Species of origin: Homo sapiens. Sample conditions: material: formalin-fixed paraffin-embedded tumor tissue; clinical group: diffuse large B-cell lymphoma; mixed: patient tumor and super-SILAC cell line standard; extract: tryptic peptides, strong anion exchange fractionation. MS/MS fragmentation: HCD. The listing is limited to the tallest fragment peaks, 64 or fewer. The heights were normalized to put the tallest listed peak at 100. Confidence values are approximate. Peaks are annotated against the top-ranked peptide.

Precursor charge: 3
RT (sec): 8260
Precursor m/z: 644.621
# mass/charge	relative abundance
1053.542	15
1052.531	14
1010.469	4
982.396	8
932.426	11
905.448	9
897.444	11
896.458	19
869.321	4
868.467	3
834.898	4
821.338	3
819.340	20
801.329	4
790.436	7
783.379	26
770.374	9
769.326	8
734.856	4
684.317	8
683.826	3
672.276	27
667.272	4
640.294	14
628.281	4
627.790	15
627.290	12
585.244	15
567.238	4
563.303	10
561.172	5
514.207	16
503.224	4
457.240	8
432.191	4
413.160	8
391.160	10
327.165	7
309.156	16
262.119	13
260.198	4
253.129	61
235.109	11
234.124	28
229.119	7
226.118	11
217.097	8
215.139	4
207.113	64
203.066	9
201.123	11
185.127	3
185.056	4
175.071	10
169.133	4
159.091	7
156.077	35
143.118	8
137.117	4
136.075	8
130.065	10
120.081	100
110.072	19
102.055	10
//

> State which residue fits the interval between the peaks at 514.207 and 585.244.
It works out to 71.037, which fits alanine (A) (residue mass 71.037).

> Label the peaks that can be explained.
156.077: y1 +H, 253.129: y2 +P, 413.160: y3 +C[+57.0215], 514.207: y4 +T, 585.244: y5 +A, 672.276: y6 +S, 819.340: y7 +F, 932.426: y8 +L, 203.066: b2 +DS, 561.172: b5 +EDN, 567.238: y5-H2O, 801.329: y7-H2O, 185.056: b2-H2O, 869.321: b8-H2O, 175.071: a2, 207.113: int. FS-CO, 215.139: int. TL, 217.097: int. FS-H2O, 226.118: int. PQ, 235.109: int. FS, 309.156: int. PQT-H2O, 327.165: int. PQT, 102.055: E immonium, 110.072: H immonium, 120.081: F immonium

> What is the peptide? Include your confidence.
1) DSEDNPQTLLFSATC[+57.0215]PH, probability 0.99

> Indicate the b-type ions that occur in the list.
b2 and b5.

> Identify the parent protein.
Nucleolar RNA helicase 2 (DDX21, Q9NR30), residues 364 to 380.

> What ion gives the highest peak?
The peak at m/z 120.081 belongs to F immonium, i.e. the immonium ion of phenylalanine.

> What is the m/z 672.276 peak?
You are looking at y6 at m/z 672.276, which corresponds to the last 6 residues (SATCPH), charge 1+.